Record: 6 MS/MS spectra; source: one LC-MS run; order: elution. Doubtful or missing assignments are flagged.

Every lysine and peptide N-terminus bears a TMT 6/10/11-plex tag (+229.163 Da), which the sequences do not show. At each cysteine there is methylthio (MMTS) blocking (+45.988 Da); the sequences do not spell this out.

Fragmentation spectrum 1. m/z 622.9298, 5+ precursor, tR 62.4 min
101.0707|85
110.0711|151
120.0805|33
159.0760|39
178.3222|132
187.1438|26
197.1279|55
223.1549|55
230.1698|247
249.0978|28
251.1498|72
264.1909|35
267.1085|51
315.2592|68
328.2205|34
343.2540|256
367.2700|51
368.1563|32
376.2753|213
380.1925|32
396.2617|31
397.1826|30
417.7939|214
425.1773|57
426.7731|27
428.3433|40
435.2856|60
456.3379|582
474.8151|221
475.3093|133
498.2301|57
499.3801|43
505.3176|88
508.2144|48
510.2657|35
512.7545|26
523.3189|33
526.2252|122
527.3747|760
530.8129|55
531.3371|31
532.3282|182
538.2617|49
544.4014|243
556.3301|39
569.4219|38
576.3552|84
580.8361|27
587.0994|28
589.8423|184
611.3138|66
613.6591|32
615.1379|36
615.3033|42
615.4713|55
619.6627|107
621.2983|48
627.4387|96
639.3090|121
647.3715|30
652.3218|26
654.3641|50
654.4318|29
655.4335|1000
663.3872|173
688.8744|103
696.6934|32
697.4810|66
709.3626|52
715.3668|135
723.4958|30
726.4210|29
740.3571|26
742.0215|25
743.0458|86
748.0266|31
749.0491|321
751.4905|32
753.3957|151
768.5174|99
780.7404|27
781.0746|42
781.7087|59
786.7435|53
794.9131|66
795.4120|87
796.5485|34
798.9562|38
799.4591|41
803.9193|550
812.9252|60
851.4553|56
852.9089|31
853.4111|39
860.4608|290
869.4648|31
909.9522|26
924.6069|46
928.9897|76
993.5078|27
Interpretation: ILAQITGTEHLT[+79.9663]ESEN[+0.9840]DNTKK
Posterior probability: 75%
Next best: ILAQITGTEHLT[+79.9663]ESENDN[+0.9840]TKK (15%)
Protein: PDZ and LIM domain protein 5 (Pdlim5, Q8CI51)
Identified fragments under the best match: 101.0707 is imm. Q; 110.0711 is imm. H; 159.0760 is int(TG); 223.1549 is int(HL-CO); 230.1698 is intact tag; 249.0978 is int(EH-H2O); 251.1498 is int(HL); 267.1085 is int(EH); 315.2592 is a(1)+; 343.2540 is b(1)+; 367.2700 is y(2)++; 368.1563 is int(TEH); 376.2753 is y(1)+; 380.1925 is int(EHL); 417.7939 is y(3)++; 425.1773 is int(GTEH); 428.3433 is a(2)+; 456.3379 is b(2)+; 474.8151 is y(4)++; 499.3801 is a(3)+; 523.3189 is y(5)-H2O++; 527.3747 is b(3)+; 532.3282 is y(5)++; 580.8361 is y(6)-H2O++; 589.8423 is y(6)++; 627.4387 is a(4)+; 647.3715 is b(10)++; 652.3218 is y(12)+++; 654.3641 is y(7)++; 655.4335 is b(4)+; 688.8744 is y(8)-H2O++; 748.0266 is y(15)+++; 751.4905 is b(5)-NH3+; 753.3957 is y(9)-H2O++; 768.5174 is b(5)+; 781.7087 is y(16)+++; 803.9193 is y(10)-H3PO4++; 852.9089 is y(10)++; 853.4111 is y(10)++ isotope; 860.4608 is y(11)-H3PO4++; 928.9897 is y(12)-H3PO4++; 993.5078 is y(13)-H3PO4++

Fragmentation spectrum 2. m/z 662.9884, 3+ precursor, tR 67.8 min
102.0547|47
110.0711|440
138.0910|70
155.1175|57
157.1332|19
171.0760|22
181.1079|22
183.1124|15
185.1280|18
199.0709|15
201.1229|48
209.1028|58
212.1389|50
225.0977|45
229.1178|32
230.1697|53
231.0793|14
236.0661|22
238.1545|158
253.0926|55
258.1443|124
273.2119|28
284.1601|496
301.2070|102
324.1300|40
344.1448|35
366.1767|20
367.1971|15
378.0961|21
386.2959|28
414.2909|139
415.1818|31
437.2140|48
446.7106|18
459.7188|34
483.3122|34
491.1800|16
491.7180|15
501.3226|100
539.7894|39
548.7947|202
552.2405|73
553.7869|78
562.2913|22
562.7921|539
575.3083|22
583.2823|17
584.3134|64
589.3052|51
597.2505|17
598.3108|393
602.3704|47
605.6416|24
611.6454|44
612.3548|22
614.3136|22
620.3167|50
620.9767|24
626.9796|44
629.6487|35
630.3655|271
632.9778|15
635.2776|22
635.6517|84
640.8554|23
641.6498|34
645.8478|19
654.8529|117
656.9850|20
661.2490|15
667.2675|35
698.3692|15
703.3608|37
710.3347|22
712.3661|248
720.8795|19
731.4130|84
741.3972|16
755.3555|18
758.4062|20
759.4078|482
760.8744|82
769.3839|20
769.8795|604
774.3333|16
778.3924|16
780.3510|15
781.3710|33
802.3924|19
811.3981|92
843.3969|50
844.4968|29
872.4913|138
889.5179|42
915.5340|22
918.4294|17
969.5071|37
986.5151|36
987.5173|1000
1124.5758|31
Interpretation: AISEELDHALN[-17.0265]DM[+15.9949]TSI
Posterior probability: 75%
Next best: none of these (25%)
Identified fragments: 102.0547 is imm. E; 110.0711 is imm. H; 157.1332 is int(AL-CO); 181.1079 is int(HA-CO); 185.1280 is int(AL); 201.1229 is y(2)-H2O+; 209.1028 is int(HA); 225.0977 is int(DH-CO); 229.1178 is int(LD); 230.1697 is intact tag; 253.0926 is int(DH); 273.2119 is a(1)+; 301.2070 is b(1)+; 324.1300 is int(DHA); 366.1767 is int(LDH); 386.2959 is a(2)+; 414.2909 is b(2)+; 437.2140 is int(LDHA); 483.3122 is b(3)-H2O+; 491.7180 is y(9)-H2O++; 501.3226 is b(3)+; 553.7869 is b(8)-H2O++; 562.7921 is b(8)++; 589.3052 is b(9)-H2O++; 598.3108 is b(9)++; 602.3704 is a(4)+; 612.3548 is b(4)-H2O+; 630.3655 is b(4)+; 645.8478 is b(10)-H2O++; 654.8529 is b(10)++; 656.9850 is precursor-H2O+++; 661.2490 is y(6)-H2O+; 703.3608 is b(11)++; 731.4130 is a(5)+; 741.3972 is b(5)-H2O+; 759.4078 is b(5)+; 760.8744 is b(12)++; 774.3333 is y(7)-H2O+; 844.4968 is a(6)+; 872.4913 is b(6)+; 969.5071 is b(7)-H2O+; 987.5173 is b(7)+; 1124.5758 is b(8)+

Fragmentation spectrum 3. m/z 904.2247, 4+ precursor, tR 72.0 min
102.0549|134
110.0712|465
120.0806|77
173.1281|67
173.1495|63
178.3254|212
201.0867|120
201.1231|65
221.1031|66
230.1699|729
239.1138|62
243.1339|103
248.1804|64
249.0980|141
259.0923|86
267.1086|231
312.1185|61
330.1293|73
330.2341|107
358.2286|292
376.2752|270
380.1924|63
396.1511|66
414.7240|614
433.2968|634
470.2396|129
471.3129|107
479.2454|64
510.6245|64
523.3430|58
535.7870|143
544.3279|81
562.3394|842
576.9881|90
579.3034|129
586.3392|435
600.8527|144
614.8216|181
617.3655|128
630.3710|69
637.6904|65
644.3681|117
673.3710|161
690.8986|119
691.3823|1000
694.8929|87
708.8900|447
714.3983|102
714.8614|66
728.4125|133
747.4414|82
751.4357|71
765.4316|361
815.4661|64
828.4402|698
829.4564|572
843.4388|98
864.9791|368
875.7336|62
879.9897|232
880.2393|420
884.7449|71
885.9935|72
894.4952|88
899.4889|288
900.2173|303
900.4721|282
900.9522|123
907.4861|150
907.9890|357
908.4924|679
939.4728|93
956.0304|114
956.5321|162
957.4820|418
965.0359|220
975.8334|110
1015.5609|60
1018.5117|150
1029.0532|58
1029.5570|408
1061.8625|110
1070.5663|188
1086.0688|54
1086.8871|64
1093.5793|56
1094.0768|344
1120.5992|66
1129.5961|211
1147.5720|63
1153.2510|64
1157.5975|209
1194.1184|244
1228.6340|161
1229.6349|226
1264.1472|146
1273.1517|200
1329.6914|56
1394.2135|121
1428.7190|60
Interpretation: QIEQEKSELQ[+0.9840]AALEEAEASLEHEEGK
Posterior probability: 60%
Next best: QIEQEKSELQAALEEAEASLEHEEGK at M+1 (30%)
Protein: Myosin-1 (Myh1, Q5SX40)
Identified fragments under the best match: 102.0549 is imm. E; 110.0712 is imm. H; 173.1281 is int(SL-CO); 201.0867 is int(Q[+0.9840]A); 201.1231 is int(SL); 230.1699 is intact tag; 239.1138 is int(EH-CO); 243.1339 is int(IE); 249.0980 is int(EH-H2O); 259.0923 is int(EE); 267.1086 is int(EH); 312.1185 is int(EEA-H2O); 330.1293 is int(EEA); 330.2341 is a(1)+; 358.2286 is b(1)+; 376.2752 is y(1)+; 380.1924 is int(LEH); 396.1511 is int(EHE); 414.7240 is y(5)++; 433.2968 is y(2)+; 470.2396 is y(6)-H2O++; 471.3129 is b(2)+; 479.2454 is y(6)++; 535.7870 is y(7)++; 544.3279 is y(3)-H2O+; 562.3394 is y(3)+; 579.3034 is y(8)++; 614.8216 is y(9)++; 673.3710 is y(4)-H2O+; 691.3823 is y(4)+; 714.8614 is y(11)++; 728.4125 is b(4)+; 828.4402 is y(5)+; 899.4889 is b(12)-NH3++; 907.9890 is b(12)++; 908.4924 is b(12)++ isotope; 939.4728 is y(6)-H2O+; 956.0304 is b(13)-NH3++; 956.5321 is b(13)-NH3++ isotope; 957.4820 is y(6)+; 1029.0532 is b(14)++; 1070.5663 is y(7)+; 1093.5793 is b(15)++; 1157.5975 is y(8)+; 1228.6340 is y(9)+; 1229.6349 is y(9)+ isotope; 1264.1472 is b(19)-NH3++; 1428.7190 is y(11)+

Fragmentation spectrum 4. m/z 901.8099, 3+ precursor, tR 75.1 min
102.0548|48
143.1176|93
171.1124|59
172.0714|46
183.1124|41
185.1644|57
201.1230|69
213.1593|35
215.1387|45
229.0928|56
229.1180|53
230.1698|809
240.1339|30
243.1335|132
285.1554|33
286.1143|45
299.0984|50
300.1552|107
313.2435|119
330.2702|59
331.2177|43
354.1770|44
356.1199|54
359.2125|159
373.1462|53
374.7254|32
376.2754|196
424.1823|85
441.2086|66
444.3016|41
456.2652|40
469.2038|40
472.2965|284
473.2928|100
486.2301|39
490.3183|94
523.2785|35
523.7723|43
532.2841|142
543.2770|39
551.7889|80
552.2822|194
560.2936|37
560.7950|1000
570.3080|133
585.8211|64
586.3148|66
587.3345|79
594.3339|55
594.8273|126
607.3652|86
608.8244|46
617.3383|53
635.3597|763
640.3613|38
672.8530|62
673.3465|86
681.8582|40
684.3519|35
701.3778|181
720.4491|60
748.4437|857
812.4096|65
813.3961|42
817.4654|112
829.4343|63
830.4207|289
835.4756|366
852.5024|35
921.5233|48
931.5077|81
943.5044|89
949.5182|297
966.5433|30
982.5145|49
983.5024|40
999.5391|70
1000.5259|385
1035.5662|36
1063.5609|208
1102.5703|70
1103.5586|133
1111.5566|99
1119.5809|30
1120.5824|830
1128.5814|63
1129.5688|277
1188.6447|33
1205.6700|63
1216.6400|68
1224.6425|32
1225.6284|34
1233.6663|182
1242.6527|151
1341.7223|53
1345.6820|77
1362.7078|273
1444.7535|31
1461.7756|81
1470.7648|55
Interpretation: ELYLSNNGIEVIEGLENN[-17.0265]NK
Posterior probability: 35%
Next best: ELYLSNNGIEVIEGLENNN[-17.0265]K (35%); none of these (30%)
Identified fragments under the best match: 102.0548 is imm. E; 143.1176 is int(GI-CO); 171.1124 is int(GI); 172.0714 is int(NG); 183.1124 is int(LS-H2O); 185.1644 is int(VI-CO); 201.1230 is int(LS); 213.1593 is int(VI); 215.1387 is int(IE-CO); 229.0928 is int(NN); 229.1180 is int(EV); 230.1698 is intact tag; 243.1335 is int(IE); 285.1554 is int(NGI); 286.1143 is int(NNG); 300.1552 is int(GIE); 331.2177 is a(1)+; 359.2125 is b(1)+; 373.1462 is int(SNNG); 376.2754 is y(1)+; 444.3016 is a(2)+; 472.2965 is b(2)+; 473.2928 is y(2)-NH3+; 490.3183 is y(2)+; 570.3080 is y(3)-NH3+; 587.3345 is y(3)+; 607.3652 is a(3)+; 635.3597 is b(3)+; 684.3519 is y(4)-NH3+; 701.3778 is y(4)+; 720.4491 is a(4)+; 748.4437 is b(4)+; 812.4096 is y(5)-H2O+; 813.3961 is y(5)-NH3+; 817.4654 is b(5)-H2O+; 830.4207 is y(5)+; 835.4756 is b(5)+; 921.5233 is a(6)+; 931.5077 is b(6)-H2O+; 943.5044 is y(6)+; 949.5182 is b(6)+; 982.5145 is y(7)-H2O+; 983.5024 is y(7)-NH3+; 1000.5259 is y(7)+; 1035.5662 is a(7)+; 1063.5609 is b(7)+; 1102.5703 is b(8)-H2O+; 1103.5586 is b(8)-NH3+; 1111.5566 is y(8)-H2O+; 1120.5824 is b(8)+; 1129.5688 is y(8)+; 1205.6700 is a(9)+; 1216.6400 is b(9)-NH3+; 1224.6425 is y(9)-H2O+; 1225.6284 is y(9)-NH3+; 1233.6663 is b(9)+; 1242.6527 is y(9)+; 1341.7223 is y(10)+; 1345.6820 is b(10)-NH3+; 1362.7078 is b(10)+; 1444.7535 is b(11)-NH3+; 1461.7756 is b(11)+; 1470.7648 is y(11)+

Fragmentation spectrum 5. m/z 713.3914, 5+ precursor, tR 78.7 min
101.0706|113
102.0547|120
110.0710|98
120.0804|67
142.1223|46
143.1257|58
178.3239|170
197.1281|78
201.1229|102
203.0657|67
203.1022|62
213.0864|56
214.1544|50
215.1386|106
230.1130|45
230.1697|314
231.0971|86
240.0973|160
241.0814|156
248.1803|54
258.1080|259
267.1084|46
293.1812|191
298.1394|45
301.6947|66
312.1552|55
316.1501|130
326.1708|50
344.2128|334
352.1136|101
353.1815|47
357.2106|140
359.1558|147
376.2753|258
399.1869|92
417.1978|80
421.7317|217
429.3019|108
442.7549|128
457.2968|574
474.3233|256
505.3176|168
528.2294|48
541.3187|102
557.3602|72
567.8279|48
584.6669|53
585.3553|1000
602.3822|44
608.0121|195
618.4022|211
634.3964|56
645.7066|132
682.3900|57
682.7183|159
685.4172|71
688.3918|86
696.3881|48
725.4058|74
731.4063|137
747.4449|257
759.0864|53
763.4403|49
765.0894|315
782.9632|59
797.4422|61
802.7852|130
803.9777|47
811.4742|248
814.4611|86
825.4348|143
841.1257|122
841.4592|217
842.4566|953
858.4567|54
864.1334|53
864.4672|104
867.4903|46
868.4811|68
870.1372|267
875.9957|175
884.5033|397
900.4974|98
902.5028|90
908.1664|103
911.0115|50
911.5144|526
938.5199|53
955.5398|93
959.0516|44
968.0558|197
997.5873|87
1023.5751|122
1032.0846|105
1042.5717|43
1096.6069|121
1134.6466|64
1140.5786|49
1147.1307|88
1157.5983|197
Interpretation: no confident match

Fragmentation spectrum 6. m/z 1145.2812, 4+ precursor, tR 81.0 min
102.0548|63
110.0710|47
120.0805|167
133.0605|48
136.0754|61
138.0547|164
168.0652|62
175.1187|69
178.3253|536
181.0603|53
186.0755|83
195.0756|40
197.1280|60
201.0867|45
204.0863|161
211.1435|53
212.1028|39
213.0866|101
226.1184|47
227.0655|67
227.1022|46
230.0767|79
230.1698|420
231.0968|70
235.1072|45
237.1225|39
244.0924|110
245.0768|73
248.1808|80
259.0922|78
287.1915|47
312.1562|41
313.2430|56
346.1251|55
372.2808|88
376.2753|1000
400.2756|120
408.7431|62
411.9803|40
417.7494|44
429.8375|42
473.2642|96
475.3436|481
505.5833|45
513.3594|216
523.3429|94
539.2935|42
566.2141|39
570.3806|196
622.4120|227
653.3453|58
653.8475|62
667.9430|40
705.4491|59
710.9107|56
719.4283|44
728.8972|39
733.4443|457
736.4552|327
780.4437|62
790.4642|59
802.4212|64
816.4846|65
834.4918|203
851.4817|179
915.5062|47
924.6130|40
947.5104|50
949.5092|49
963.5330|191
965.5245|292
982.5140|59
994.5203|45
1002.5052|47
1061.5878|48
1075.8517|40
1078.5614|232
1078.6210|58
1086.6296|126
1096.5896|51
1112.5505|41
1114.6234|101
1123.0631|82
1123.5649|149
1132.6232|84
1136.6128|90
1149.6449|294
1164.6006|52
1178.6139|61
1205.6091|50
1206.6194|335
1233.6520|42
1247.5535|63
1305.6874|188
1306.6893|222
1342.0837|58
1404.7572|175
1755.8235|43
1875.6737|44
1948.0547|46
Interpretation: GILGYTEDQVVSCDFNSNSHSS[+79.9663]TFDAGAGIALNDNFVK at M+1
Posterior probability: 20%
Next best: GILGYTEDQVVSCDFNSNSHS[+79.9663]STFDAGAGIALNDNFVK at M+1 (20%); GILGYTEDQVVSCDFNSNS[+79.9663]HSSTFDAGAGIALNDNFVK at M+1 (20%); GILGYTEDQVVSCDFNS[+79.9663]NSHSSTFDAGAGIALNDNFVK at M+1 (20%); none of these (20%)
Identified fragments under the best match: 102.0548 is imm. E; 110.0710 is imm. H; 120.0805 is imm. F; 136.0754 is imm. Y; 213.0866 is int(TE-H2O); 227.0655 is int(ED-H2O); 230.0767 is int(ND); 230.1698 is intact tag; 231.0968 is int(TE); 244.0924 is int(DQ); 245.0768 is int(ED); 287.1915 is b(1)+; 346.1251 is int(TED); 372.2808 is a(2)+; 376.2753 is y(1)+; 400.2756 is b(2)+; 475.3436 is y(2)+; 513.3594 is b(3)+; 570.3806 is b(4)+; 622.4120 is y(3)+; 705.4491 is a(5)+; 719.4283 is y(4)-NH3+; 733.4443 is b(5)+; 736.4552 is y(4)+; 816.4846 is b(6)-H2O+; 834.4918 is b(6)+; 851.4817 is y(5)+; 947.5104 is y(6)-H2O+; 963.5330 is b(7)+; 965.5245 is y(6)+; 1061.5878 is y(7)-NH3+; 1078.5614 is b(8)+; 1132.6232 is y(8)-NH3+; 1149.6449 is y(8)+; 1206.6194 is b(9)+; 1305.6874 is b(10)+; 1306.6893 is b(10)+ isotope; 1404.7572 is b(11)+; 1755.8235 is b(14)+

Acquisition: The sample was prepared from Mus musculus. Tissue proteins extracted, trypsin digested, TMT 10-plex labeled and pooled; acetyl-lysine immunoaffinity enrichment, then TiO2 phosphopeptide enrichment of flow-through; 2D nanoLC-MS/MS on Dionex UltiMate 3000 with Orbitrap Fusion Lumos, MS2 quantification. Sample conditions: strain: C57BL/6J; material: quadriceps muscle; extract: TiO2 phosphopeptide enrichment (acetyl-lysine flow-through); sex: female; mixed groups: young, aged, aged + Corylin, pooled reference. The protease used was trypsin. For these measurements the instrument was Orbitrap Fusion Lumos.